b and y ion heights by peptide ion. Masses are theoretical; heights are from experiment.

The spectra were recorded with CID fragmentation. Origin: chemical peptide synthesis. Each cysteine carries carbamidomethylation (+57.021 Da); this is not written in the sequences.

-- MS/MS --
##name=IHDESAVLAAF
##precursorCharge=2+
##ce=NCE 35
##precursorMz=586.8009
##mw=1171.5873
idx | mz | Abund | Ion
1 | 237.12 | 8 | y2
2 | 308.16 | 3 | y3
3 | 421.24 | 8 | y4
4 | 433.22 | 7 | b8^2+
5 | 468.74 | 62 | b9^2+
6 | 495.22 | 9 | b4
7 | 504.26 | 100 | b10^2+
8 | 520.31 | 4 | y5
9 | 530.26 | 7 | y10^2+
10 | 653.29 | 2 | b6
11 | 752.36 | 13 | b7
12 | 865.44 | 11 | b8
13 | 936.48 | 21 | b9
14 | 1007.52 | 8 | b10

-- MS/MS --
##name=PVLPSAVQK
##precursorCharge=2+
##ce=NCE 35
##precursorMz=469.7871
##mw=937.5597
idx | mz | Abund | Ion
1 | 147.11 | 2 | y1
2 | 197.13 | 47 | b2
3 | 266.66 | 1 | y5^2+
4 | 275.17 | 1 | y2
5 | 310.21 | 36 | b3
6 | 315.18 | 2 | y6^2+
7 | 371.73 | 8 | y7^2+
8 | 421.26 | 1 | y8^2+
9 | 445.28 | 3 | y4
10 | 532.31 | 6 | y5
11 | 565.33 | 6 | b6
12 | 629.36 | 100 | y6
13 | 664.40 | 2 | b7
14 | 742.45 | 62 | y7
15 | 792.46 | 3 | b8
16 | 841.51 | 4 | y8

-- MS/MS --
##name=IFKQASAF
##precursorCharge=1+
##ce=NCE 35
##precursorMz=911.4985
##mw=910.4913
idx | mz | Abund | Ion
1 | 389.25 | 3 | b3
2 | 517.31 | 20 | b4
3 | 523.25 | 9 | y5
4 | 588.35 | 19 | b5
5 | 651.35 | 25 | y6
6 | 675.38 | 24 | b6
7 | 746.42 | 100 | b7
8 | 798.41 | 3 | y7